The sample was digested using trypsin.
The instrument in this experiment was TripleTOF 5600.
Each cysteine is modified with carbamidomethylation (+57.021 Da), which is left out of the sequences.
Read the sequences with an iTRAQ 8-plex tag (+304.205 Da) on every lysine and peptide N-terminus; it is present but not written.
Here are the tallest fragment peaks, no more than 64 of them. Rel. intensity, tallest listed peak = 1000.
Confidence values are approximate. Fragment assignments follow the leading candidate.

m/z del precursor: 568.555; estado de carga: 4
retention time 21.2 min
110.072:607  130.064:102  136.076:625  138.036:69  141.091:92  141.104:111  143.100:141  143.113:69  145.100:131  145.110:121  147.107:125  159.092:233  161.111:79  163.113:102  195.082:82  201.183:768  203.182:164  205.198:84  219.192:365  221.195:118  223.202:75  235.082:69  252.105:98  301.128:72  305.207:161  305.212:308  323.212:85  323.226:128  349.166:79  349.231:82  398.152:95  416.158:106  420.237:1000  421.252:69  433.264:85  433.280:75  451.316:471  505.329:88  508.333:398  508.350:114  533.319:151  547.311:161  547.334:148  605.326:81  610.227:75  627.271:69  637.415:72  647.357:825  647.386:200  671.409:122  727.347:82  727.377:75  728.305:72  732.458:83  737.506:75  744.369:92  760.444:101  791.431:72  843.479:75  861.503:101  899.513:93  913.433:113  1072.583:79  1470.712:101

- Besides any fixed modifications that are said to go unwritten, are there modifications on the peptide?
  The answer is no.

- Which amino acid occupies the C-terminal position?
  Lysine (K).

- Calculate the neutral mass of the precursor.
  2270.191 Da, the result of (m/z minus 1.00728) times 4.

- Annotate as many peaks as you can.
  451.316 → y1 +K
508.333 → y2 +G
671.409 → y3 +Y
899.513 → y5 +DL
420.237 → b1 +D
533.319 → b2 +L
647.357 → b3 +N
760.444 → b4 +L
861.503 → b5 +T
1072.583 → b7 +PN
605.326 → b8^2 +H
744.369 → b10^2 +YD
843.479 → b5-H2O
1470.712 → b10-NH3
505.329 → a2
252.105 → internal NH
301.128 → internal HY
110.072 → H immonium
136.076 → Y immonium
305.212 → whole tag

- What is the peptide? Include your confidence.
  1. DLNLTPNHYDLYGK (99%)